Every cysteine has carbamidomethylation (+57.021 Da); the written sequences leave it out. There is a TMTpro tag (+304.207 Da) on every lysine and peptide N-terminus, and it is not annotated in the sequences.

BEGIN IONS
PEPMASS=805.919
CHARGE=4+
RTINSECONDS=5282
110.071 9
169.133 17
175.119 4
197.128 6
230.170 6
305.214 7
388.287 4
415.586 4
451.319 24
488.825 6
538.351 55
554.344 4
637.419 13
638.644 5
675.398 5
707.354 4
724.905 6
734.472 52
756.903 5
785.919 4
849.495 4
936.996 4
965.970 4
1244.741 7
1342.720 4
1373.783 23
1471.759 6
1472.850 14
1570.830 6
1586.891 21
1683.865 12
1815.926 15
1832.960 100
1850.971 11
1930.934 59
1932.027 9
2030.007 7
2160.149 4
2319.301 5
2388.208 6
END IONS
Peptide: KAVS[Phospho]MHEVNMDVVENDPVSK (prob. 99%)
Mods: phosphorylation on S4 | Elemental formula: C117[13C]21H230N29[15N]6O45PS2 | Cleavages seen: 11 of 19 | Protein: Sodium/calcium exchanger 1 (Slc8a1, Q01728) | Organism: Rattus norvegicus | Precursor neutral mass: 3219.647 Da | Order not shown by the fragments: K1-H6, N9-M10, V13-N15
Fragment annotation:
* 451.319 = y(1)
* 538.351 = y(2)
* 637.419 = y(3)
* 734.472 = y(4)
* 849.495 = y(5)
* 1342.720 = b(6)
* 1471.759 = b(7)
* 1570.830 = b(8)
* 785.919 = b(8)++
* 1815.926 = b(10)
* 1930.934 = b(11)
* 965.970 = b(11)++
* 2030.007 = b(12)
* 488.825 = b(4)-H3PO4++
* 554.344 = b(5)-H3PO4++
* 1244.741 = b(6)-H3PO4
* 1373.783 = b(7)-H3PO4
* 1472.850 = b(8)-H3PO4
* 1586.891 = b(9)-H3PO4
* 1832.960 = b(11)-H3PO4
* 1932.027 = b(12)-H3PO4
* 2160.149 = b(14)-H3PO4
* 169.133 = internal PV-CO
* 197.128 = internal PV
* 110.071 = H immonium
* 305.214 = tag ion

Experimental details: Sampled organism(s): Rattus norvegicus. Recorded for this sample: material: hippocampus; time: aged (70 weeks old at start); extract: phosphopeptide enrichment; tmt mix: ethanol gavage and water gavage rats; fraction: 11. Proteins were cut into peptides with trypsin. The experiment used Q Exactive HF as its mass spectrometer.